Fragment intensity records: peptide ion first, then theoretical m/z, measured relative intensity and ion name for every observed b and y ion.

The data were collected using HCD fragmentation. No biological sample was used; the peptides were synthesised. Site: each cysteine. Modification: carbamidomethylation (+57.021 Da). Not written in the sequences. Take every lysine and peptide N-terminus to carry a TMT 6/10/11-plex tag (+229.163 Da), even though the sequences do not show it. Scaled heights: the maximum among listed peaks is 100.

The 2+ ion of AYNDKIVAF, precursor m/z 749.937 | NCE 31
166.086 2 y1
237.123 2 y2
301.207 13 b1
464.271 6 b2
525.803 24 b5(2+)
578.314 5 b3
582.345 63 b6(2+)
631.879 100 b7(2+)
667.398 66 b8(2+)
693.341 41 b4
806.534 24 y5
921.561 3 y6
1035.604 6 y7
1050.598 2 b5
1163.682 2 b6
1198.667 9 y8

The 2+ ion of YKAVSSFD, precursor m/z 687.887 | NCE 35
134.045 1 y1
281.113 17 y2
368.145 2 y3
393.234 15 b1
455.177 2 y4
460.802 89 b4(2+)
504.318 84 b5(2+)
547.834 100 b6(2+)
621.368 36 b7(2+)
750.491 6 b2
821.529 9 b3
920.597 8 b4
982.541 8 y7
1007.629 4 b5
1094.661 4 b6

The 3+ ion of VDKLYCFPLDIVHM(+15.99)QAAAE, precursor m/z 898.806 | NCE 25
148.060 3 y1
219.098 6 y2
329.239 3 b1
444.266 13 b2
457.807 13 b4(2+)
489.230 13 y5
539.339 19 b5(2+)
619.354 32 b6(2+)
636.266 16 y6
692.889 68 b7(2+)
741.415 6 b8(2+)
773.325 23 y7
797.957 16 b9(2+)
855.470 100 b10(2+)
912.013 55 b11(2+)
961.547 90 b12(2+)
985.477 16 y9
1030.076 55 b13(2+)
1100.504 3 y10
1103.594 16 b14(2+)
1126.076 6 y17(2+)
1167.623 3 b15(2+)
1203.142 6 b16(2+)
1238.660 6 b17(2+)
1274.179 3 b18(2+)
1310.641 16 y12
1384.770 3 b7
1457.709 6 y13

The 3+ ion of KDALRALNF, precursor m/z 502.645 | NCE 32
166.086 23 y1
280.129 8 y2
294.218 12 b1(2+)
351.731 100 b2(2+)
387.250 12 b3(2+)
443.792 13 b4(2+)
613.903 10 b7(2+)
670.924 18 b8(2+)
702.455 4 b2
733.436 10 y6
804.473 56 y7
919.500 12 y8

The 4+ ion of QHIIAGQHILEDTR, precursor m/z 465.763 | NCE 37
175.119 14 y1
248.147 14 b2(2+)
276.167 100 y2
304.690 15 b3(2+)
358.229 42 b1
361.232 9 b4(2+)
372.215 1 b8(3+)
391.194 6 y3
396.750 7 b5(2+)
425.261 3 b6(2+)
442.235 3 y7(2+)
489.290 3 b7(2+)
495.288 83 b2
520.236 10 y4
570.294 1 y10(2+)
608.372 14 b3
633.320 32 y5
721.456 4 b4
746.404 12 y6
792.493 3 b5
849.514 3 b6
883.463 5 y7
977.573 4 b7

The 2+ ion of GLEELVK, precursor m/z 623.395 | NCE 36
287.192 34 b1
376.276 100 y1
400.276 29 b2
475.344 43 y2
529.318 46 b3
588.428 45 y3
658.361 82 b4
717.471 37 y4
771.445 74 b5
846.513 31 y5
870.513 63 b6
959.597 15 y6

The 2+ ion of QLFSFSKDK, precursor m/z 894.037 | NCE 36
358.229 83 b1
376.276 100 y1
468.300 3 y4(2+)
471.313 51 b2
491.303 13 y2
541.834 3 y5(2+)
585.350 6 y6(2+)
618.381 39 b3
648.889 4 b7(2+)
658.884 9 y7(2+)
705.413 21 b4
706.403 54 b8(2+)
715.426 36 y8(2+)
848.561 12 y3
852.482 13 b5
935.593 28 y4
939.514 8 b6
1082.661 19 y5
1169.693 49 y6
1296.772 7 b7
1316.761 48 y7
1411.799 61 b8
1429.846 52 y8

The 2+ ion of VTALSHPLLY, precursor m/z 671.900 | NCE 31
295.165 13 y2
329.239 4 b1
408.249 1 y3
419.753 72 b6(2+)
430.286 2 b2
468.279 24 b7(2+)
501.323 7 b3
505.302 33 y4
524.821 100 b8(2+)
581.363 54 b9(2+)
614.407 20 b4
642.361 2 y5
701.440 72 b5
838.498 63 b6
1014.562 2 y9

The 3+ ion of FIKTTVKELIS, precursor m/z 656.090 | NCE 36
219.134 13 y2
377.239 73 b1
424.294 67 b3(2+)
474.818 53 b4(2+)
490.323 40 b2
525.342 80 b5(2+)
574.876 47 b6(2+)
738.974 80 y9(2+)
753.505 13 b7(2+)
795.516 100 y10(2+)
818.026 27 b8(2+)
818.518 60 y5
874.568 27 b9(2+)
917.587 20 y6
1018.635 20 y7
1119.682 20 y8
1148.744 7 b6

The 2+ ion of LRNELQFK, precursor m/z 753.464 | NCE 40
343.254 20 b1
376.276 100 y1
499.355 22 b2
523.344 36 y2
613.398 10 b3
651.403 17 y3
742.441 27 b4
764.487 19 y4
855.525 10 b5
983.584 11 b6
1007.572 18 y6
1130.652 12 b7

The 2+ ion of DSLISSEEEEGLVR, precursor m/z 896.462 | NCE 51
175.119 74 y1
274.187 8 y2
345.197 100 b1
387.271 2 y3
432.229 97 b2
444.293 18 y4
545.313 67 b3
573.336 6 y5
658.397 20 b4
702.378 2 y6
745.429 9 b5
831.421 1 y7
832.461 4 b6
961.504 3 b7
1090.547 1 b8